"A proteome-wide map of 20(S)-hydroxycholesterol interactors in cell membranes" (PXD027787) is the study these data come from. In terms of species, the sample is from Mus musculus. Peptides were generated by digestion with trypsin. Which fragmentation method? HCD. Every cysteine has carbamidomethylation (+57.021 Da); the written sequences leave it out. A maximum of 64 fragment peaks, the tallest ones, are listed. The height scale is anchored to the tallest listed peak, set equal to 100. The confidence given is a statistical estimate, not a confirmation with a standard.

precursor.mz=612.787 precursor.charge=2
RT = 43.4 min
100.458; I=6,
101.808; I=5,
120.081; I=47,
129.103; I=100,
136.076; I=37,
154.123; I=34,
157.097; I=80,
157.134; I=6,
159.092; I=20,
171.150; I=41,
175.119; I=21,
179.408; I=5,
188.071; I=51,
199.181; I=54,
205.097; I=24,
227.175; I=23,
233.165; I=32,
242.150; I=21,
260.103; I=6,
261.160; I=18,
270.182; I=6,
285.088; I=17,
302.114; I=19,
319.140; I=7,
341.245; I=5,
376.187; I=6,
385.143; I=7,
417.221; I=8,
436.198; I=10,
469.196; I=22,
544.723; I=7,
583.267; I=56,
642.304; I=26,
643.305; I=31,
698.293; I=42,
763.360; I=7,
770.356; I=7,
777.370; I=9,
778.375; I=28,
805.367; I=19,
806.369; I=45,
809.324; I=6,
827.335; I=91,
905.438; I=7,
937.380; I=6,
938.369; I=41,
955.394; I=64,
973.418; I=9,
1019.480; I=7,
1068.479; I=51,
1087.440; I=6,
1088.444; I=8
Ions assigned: 175.119 = y1; 436.198 = y3; 583.267 = y4; 698.293 = y5; 827.335 = y6; 955.394 = y7; 1068.479 = y8; 157.097 = b1; 270.182 = b2; 642.304 = b5; 809.324 = y6-H2O; 937.380 = y7-H2O; 938.369 = y7-NH3; 469.196 = y7-H2O++; 129.103 = a1; 242.150 = internal LQ; 120.081 = F immonium
Peptide call: [+43.0058]-ILQEDFTCR
Chance of being right: 0.90
Competing matches: none
Elemental formula: C51H81N15O18S
Theoretical neutral mass: 1223.5605 Da
Source protein: Prolow-density lipoprotein receptor-related protein 1 (Lrp1, Q91ZX7)
Position in protein: 2511-2519
Neutral mass: 1223.559 Da
Residues whose order the peaks leave open: T7-C8